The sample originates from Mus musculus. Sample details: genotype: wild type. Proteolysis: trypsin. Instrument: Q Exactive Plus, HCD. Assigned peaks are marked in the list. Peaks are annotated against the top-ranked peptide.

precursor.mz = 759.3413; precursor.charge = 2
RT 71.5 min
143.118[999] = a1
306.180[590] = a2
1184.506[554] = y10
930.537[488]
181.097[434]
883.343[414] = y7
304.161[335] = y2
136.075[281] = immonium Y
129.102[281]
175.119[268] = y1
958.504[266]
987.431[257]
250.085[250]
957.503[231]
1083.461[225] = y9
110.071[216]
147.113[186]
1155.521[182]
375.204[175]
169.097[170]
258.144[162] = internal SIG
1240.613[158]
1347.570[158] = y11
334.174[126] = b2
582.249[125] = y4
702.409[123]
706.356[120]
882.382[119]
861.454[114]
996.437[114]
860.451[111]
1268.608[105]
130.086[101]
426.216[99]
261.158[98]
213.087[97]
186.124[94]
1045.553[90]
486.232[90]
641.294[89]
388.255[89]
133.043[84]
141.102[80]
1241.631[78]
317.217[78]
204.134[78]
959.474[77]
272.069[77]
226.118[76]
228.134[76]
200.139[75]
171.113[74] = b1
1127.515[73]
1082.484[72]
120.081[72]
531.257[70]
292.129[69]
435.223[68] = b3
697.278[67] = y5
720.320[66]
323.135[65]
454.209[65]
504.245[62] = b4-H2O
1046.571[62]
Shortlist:
1. (cam)-IYTSIGEDYDER [fairly high]
Modified residues: carbamidomethylation on the N-terminus
Elemental formula: C65H96N16O26
Calculated monoisotopic mass: 1516.6682 Da
Mass error: -0.1 ppm
Backbone bonds with an ion: 8 of 11
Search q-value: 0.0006
Protein: Prohibitin 1 (Phb1, P67778)
Position in protein: 106-117
Protein's organism: Mus musculus
Neutral mass: 1516.668 Da